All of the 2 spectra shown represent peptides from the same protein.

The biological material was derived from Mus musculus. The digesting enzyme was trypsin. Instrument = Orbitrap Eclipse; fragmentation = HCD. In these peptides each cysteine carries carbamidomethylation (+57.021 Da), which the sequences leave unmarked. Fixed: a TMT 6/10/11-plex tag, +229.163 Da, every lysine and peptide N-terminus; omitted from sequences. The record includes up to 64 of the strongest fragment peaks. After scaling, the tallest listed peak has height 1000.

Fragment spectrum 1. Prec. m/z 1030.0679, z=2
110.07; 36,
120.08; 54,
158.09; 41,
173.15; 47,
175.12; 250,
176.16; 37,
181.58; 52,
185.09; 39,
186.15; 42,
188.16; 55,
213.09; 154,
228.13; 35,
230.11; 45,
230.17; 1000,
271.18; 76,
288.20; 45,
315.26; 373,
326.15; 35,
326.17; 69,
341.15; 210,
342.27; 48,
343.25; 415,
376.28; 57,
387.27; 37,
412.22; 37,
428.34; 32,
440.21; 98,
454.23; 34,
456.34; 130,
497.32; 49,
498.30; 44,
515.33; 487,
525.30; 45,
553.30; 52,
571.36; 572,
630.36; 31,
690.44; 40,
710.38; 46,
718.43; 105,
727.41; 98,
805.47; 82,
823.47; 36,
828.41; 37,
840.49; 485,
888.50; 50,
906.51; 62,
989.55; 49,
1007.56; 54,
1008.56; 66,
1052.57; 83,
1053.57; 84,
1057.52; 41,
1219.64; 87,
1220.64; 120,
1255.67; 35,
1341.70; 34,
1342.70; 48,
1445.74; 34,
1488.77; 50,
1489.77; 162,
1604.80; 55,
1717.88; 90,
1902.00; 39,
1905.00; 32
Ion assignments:
175.12 y1+ +R
288.20 y2+ +L
387.27 y3+ +V
515.33 y4+ +Q
630.36 y5+ +D
727.41 y6+ +P
840.49 y7+ +L
1052.57 y9+ +PD
1341.70 y12+ +STT
1488.77 y13+ +F
343.25 b1+ +I
456.34 b2+ +L
571.36 b3+ +D
718.43 b4+ +F
805.47 b5+ +S
906.51 b6+ +T
1007.56 b7+ +T
1219.64 b9+ +PD
158.09 y1-NH3+
271.18 y2-NH3+
497.32 y4-H2O+
498.30 y4-NH3+
710.38 y6-NH3+
823.47 y7-NH3+
888.50 b6-H2O+
989.55 b7-H2O+
315.26 a1+
428.34 a2+
690.44 a4+
185.09 int PD-CO
213.09 int PD
228.13 int QV
326.17 int PDL
341.15 int PDQ
440.21 int PDQV
454.23 int LPDQ
553.30 int PDQVL
120.08 immonium F
230.17 cleaved tag
1008.56 b7+ isotope
1053.57 y9+ isotope
1220.64 b9+ isotope
1342.70 y12+ isotope
Matches:
  ILDFSTTPDLPDQVLR | 99%

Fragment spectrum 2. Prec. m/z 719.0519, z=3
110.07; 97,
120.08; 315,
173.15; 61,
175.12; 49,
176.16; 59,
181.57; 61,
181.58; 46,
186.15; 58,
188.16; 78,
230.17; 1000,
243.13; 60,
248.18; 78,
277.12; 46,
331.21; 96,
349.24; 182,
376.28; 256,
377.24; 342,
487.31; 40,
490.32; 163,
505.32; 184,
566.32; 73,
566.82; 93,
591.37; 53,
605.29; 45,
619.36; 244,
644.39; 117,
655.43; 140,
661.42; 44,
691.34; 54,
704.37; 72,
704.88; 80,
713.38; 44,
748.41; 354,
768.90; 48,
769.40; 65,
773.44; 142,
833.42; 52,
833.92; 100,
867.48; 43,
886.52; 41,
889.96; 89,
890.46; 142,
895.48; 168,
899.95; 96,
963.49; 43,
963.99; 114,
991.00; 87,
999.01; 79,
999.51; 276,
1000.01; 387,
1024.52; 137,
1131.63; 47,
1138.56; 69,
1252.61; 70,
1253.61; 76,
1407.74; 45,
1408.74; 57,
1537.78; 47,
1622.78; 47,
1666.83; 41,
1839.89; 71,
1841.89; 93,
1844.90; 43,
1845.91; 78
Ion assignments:
376.28 y1+ +K
505.32 y2+ +E
661.42 y3+ +R
331.21 y3++
1131.63 y7+
566.32 y7++
1407.74 y9+ +FE
704.37 y9++
768.90 y10++ +E
833.42 y11++ +E
889.96 y12++ +L
377.24 b1+ +F
490.32 b2+ +L
619.36 b3+ +E
748.41 b4+ +E
895.48 b5+ +F
1024.52 b6+ +E
1138.56 b7+ +N
1252.61 b8+ +N
487.31 y2-H2O+
644.39 y3-NH3+
773.44 y4-NH3+
886.52 y5-NH3+
349.24 a1+
591.37 a3+
867.48 a5+
713.38 precursor-NH3+++
243.13 int LE
277.12 int EF
120.08 immonium F
230.17 cleaved tag
566.82 y7++ isotope
704.88 y9++ isotope
769.40 y10++ isotope
833.92 y11++ isotope
890.46 y12++ isotope
1253.61 b8+ isotope
1408.74 y9+ isotope
Matches:
  FLEEFENNLEREK | 99%

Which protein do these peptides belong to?
Rap guanine nucleotide exchange factor 2 (Rapgef2, Q8CHG7).

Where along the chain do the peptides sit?
FLEEFENNLEREK (353-365), ILDFSTTPDLPDQVLR (596-611).

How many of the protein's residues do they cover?
Residues covered: 29; residues in the protein: 1496; coverage: 2%.